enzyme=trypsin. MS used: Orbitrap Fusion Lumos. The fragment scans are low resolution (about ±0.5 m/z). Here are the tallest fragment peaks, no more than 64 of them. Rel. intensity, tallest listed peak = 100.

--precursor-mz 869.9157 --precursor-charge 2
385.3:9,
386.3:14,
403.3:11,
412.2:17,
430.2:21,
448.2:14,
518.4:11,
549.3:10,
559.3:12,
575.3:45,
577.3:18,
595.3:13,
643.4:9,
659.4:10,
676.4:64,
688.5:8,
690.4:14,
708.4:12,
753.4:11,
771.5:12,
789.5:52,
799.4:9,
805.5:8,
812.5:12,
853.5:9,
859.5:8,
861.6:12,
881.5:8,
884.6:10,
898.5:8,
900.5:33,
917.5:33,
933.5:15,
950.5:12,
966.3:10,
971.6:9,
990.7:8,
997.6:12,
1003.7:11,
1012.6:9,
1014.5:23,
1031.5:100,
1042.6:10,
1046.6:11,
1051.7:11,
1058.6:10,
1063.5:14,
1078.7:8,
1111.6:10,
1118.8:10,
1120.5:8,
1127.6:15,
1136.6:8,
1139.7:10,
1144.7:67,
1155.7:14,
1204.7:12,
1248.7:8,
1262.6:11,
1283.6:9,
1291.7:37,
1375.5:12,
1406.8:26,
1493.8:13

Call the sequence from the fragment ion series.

Precursor m/z = 869.9157, charge = 2+, neutral mass = 1737.817 Da.

y ladder (C-terminus first), start = water + proton (19.018):
y 403.3: +384.3 = unidentified residues
y 518.4: +115.1 = D
y 575.3: +56.9 = G
y 676.4: +101.1 = T
y 789.5: +113.1 = L/I
y 917.5: +128.0 = K/Q
y 1031.5: +114.0 = N
y 1144.7: +113.2 = L/I
y 1291.7: +147.0 = F
y 1406.8: +115.1 = D
y 1493.8: +87.0 = S
Remaining mass between the last y ion and MH+: 245.0 = a gap consistent with M + N

b series, read from the N-terminus, starting from a proton (1.007):
b 448.2: +447.2 = unidentified residues
b 595.3: +147.1 = F
b 708.4: +113.1 = L/I
b 950.5: +242.1 = a gap consistent with E + L/I, or K/Q + N
b 1063.5: +113.0 = L/I

What the steps support is <245.0>SDFLN(K/Q)LTGD<384.3>; they leave the rest open. Read L as L or I.

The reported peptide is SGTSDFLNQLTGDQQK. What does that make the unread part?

Gap 245.0 -> SGT (245.101)
Gap 384.3 -> QQK (384.212)
Its calculated mass is 1737.817 Da, and the precursor gives 1737.817.

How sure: 0.99
Peak labels: 403.3 -> y(3) | 518.4 -> y(4) | 575.3 -> y(5) | 676.4 -> y(6) | 789.5 -> y(7) | 917.5 -> y(8) | 1031.5 -> y(9) | 1144.7 -> y(10) | 1291.7 -> y(11) | 1406.8 -> y(12) | 1493.8 -> y(13) | 448.2 -> b(5) | 595.3 -> b(6) | 708.4 -> b(7) | 950.5 -> b(9) | 1063.5 -> b(10) | 385.3 -> y(3)-H2O | 386.3 -> y(3)-NH3 | 659.4 -> y(6)-NH3 | 771.5 -> y(7)-H2O | 900.5 -> y(8)-NH3 | 1014.5 -> y(9)-NH3 | 1127.6 -> y(10)-NH3 | 430.2 -> b(5)-H2O | 577.3 -> b(6)-H2O | 690.4 -> b(7)-H2O | 933.5 -> b(9)-NH3 | 1046.6 -> b(10)-NH3 | 1204.7 -> b(12)-NH3 | 1136.6 -> a(11)